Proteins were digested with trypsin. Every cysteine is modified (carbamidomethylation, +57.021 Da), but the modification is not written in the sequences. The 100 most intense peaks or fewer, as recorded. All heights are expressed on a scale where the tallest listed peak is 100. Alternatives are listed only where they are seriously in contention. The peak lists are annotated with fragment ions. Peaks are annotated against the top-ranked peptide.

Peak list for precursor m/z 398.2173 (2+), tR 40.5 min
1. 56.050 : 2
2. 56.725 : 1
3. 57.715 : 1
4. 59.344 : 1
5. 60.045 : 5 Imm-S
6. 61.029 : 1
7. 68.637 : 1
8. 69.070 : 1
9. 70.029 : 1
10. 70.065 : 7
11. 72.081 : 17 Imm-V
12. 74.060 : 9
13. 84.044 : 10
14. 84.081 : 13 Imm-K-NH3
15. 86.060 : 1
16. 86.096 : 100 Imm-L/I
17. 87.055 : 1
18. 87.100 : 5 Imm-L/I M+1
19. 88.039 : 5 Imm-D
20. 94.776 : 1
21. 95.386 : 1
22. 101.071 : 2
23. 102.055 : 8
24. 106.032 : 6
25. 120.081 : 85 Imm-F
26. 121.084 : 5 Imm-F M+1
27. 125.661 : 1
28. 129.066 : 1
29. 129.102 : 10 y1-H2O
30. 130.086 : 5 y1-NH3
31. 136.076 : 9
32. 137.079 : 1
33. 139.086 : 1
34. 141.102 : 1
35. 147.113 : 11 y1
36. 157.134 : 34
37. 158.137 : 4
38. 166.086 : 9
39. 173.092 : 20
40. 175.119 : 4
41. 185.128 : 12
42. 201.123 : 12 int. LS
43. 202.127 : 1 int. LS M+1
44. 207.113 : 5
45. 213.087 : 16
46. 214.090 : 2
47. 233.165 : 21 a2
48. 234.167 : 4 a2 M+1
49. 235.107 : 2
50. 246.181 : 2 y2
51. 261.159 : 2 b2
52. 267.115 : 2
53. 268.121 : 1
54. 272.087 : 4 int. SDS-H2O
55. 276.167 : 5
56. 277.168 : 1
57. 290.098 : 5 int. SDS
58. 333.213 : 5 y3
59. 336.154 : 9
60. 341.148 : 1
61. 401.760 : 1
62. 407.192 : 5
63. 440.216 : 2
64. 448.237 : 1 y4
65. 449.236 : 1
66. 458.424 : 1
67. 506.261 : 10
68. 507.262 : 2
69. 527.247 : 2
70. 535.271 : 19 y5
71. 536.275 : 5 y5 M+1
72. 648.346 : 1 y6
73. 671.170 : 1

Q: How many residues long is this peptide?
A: 7 amino acid residues.

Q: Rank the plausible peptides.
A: FLSDSVK 99%

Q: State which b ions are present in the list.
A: b2.

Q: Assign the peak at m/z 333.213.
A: The ion observed at m/z 333.213 is y3. It represents the last 3 residues (SVK), charge 1+.